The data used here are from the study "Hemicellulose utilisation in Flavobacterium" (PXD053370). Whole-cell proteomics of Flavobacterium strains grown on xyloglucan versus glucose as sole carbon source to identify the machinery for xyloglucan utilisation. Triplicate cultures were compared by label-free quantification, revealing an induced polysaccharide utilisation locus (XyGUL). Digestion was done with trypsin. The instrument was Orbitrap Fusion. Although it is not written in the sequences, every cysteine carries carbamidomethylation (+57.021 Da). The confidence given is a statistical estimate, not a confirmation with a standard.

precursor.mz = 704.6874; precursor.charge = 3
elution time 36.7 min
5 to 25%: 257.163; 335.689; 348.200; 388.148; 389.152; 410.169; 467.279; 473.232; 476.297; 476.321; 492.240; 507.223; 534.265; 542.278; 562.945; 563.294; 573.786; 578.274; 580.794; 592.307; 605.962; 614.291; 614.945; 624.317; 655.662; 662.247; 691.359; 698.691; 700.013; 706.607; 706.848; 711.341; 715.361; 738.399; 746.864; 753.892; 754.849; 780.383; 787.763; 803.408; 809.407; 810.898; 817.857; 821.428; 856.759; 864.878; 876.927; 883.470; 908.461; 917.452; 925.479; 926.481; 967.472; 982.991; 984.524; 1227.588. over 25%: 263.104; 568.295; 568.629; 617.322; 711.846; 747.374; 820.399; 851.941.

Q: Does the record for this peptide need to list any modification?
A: None.

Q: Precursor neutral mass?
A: 2111.040 Da, which is the difference m/z − 1.00728 multiplied by 3.

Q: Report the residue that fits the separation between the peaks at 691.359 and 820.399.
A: Difference 129.040, in line with glutamate (E) (residue mass 129.043).

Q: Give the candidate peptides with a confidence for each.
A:
  FDFPIHKPYFELSESQK 0.99

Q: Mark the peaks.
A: 578.274 = y(5); 691.359 = y(6); 820.399 = y(7); 967.472 = y(8); 1227.588 = y(10); 614.291 = y(10)^2+; 746.864 = y(12)^2+; 803.408 = y(13)^2+; 851.941 = y(14)^2+; 568.295 = y(14)^3+; 925.479 = y(15)^2+; 617.322 = y(15)^3+; 982.991 = y(16)^2+; 655.662 = y(16)^3+; 263.104 = b(2); 410.169 = b(3); 507.223 = b(4); 711.341 = b(11)^2+; 473.232 = y(4)-H2O; 698.691 = parent-H2O^3+; 348.200 = internal-PIH; 476.297 = internal-PIHK; 568.629 = y(14)^3+ M+1